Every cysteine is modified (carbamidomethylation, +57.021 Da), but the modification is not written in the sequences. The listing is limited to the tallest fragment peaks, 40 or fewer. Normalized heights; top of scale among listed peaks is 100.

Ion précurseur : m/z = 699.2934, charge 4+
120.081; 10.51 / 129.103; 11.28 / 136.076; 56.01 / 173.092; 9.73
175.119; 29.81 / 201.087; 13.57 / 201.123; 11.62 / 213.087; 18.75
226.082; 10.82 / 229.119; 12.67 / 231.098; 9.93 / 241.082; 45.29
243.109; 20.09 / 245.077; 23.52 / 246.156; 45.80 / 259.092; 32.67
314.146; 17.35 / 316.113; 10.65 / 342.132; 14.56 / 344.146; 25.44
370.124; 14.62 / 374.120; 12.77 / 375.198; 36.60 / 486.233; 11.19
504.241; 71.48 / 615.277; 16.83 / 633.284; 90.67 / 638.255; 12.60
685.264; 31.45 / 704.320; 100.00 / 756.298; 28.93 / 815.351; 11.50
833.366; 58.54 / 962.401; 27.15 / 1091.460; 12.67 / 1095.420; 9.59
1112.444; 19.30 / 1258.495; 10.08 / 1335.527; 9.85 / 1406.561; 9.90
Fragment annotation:
y6: 704.320
y5: 633.284
y4: 504.241
y7: 833.366
Y immonium: 136.076
y2: 246.156
internal-EE-H2O: 241.082
y3: 375.198
internal-EE: 259.092
b6: 685.264
y1: 175.119
b7: 756.298
y8: 962.401
b3: 344.146
internal-DE: 245.077
internal-NQ: 243.109
b10: 1112.444
internal-DP: 213.087
internal-ANQ: 314.146
y5-H2O: 615.277
internal-PDE: 342.132
internal-EA: 201.087
internal-DEE: 374.120
b2: 229.119
y9: 1091.460
a2: 201.123
y7-H2O: 815.351
y4-H2O: 486.233
internal-DEA: 316.113
b11-NH3: 1258.495
internal-EE-CO: 231.098
y12: 1406.561
y11: 1335.527
internal-EA-CO: 173.092
b10-NH3: 1095.420
Best hit: LDDPDEANQNYLADEEEEAEEEAR 0.99
Mods: none
Chemical formula: C113H168N30O53
Matched intensity: 94%
Backbone bonds with an ion: 16 of 23
Source protein: Protein ATP1B4 (ATP1B4, Q9UN42)
Organism: Homo sapiens
Measured neutral mass: 2793.144 Da

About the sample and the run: organism=Homo sapiens. Proteolytic enzyme: trypsin. Fragment ions were generated by HCD.